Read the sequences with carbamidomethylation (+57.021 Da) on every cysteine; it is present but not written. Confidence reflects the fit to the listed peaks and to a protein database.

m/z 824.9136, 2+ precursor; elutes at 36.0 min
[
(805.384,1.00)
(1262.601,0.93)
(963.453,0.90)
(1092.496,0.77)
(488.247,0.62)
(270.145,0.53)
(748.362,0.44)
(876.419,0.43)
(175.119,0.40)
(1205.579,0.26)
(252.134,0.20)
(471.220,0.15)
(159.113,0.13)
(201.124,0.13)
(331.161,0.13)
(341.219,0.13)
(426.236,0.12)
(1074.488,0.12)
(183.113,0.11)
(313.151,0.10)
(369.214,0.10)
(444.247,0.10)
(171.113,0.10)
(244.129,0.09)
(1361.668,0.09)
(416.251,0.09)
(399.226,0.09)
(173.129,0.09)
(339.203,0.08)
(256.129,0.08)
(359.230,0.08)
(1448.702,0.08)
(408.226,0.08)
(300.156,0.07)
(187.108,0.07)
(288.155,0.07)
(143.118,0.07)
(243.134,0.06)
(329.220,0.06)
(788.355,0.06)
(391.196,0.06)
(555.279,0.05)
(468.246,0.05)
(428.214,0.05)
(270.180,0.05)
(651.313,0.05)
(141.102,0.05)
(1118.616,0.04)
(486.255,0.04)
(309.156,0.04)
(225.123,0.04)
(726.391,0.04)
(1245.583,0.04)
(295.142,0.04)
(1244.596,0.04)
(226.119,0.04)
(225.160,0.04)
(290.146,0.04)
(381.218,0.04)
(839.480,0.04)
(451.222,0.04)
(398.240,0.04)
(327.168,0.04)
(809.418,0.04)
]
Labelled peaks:
ion	m/z
y1 +R	175.119
y2 +D	290.146
y3 +T	391.196
y4 +P	488.247
y5 +Y	651.313
y6 +P	748.362
y7 +G	805.384
y8 +A	876.419
y9 +S	963.453
y10 +E	1092.496
y11 +L	1205.579
y12 +G	1262.601
y13 +V	1361.668
y14 +S	1448.702
b2 +LS	201.124
b3 +S	288.155
b5 +VG	444.247
y4-NH3	471.220
y7-NH3	788.355
y10-H2O	1074.488
y12-H2O	1244.596
y12-NH3	1245.583
b2-H2O	183.113
b3-H2O	270.145
b4-H2O	369.214
b5-H2O	426.236
a2	173.129
a5	416.251
internal GL-CO	143.118
internal SV-CO	159.113
internal GL	171.113
internal SV	187.108
internal LE-H2O	225.123
internal AGP	226.119
internal LE	243.134
internal SVG	244.129
internal VGL	270.180
internal GLE	300.156
internal SAGP	313.151
internal SSVG	331.161
internal VGLE	399.226
Putative peptide: LSSVGLESAGPYPTDR (99%)
Mods: none
Chemical formula: C71H113N19O26
Theoretical neutral mass: 1647.8104 Da
Mass error: +1.4 ppm
Explained intensity: 86%
Bond coverage: 14 of 15
Precursor neutral mass: 1647.813 Da

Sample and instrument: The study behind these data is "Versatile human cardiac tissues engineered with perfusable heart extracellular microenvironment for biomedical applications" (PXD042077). Taxon: Sus scrofa domesticus. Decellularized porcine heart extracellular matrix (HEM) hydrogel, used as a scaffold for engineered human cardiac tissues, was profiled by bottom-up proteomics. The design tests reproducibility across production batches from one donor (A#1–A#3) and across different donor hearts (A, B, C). Experimental condition: material: decellularized heart extracellular matrix hydrogel. The proteins had been digested by trypsin. Note that the data were acquired on Q Exactive HF with HCD fragmentation.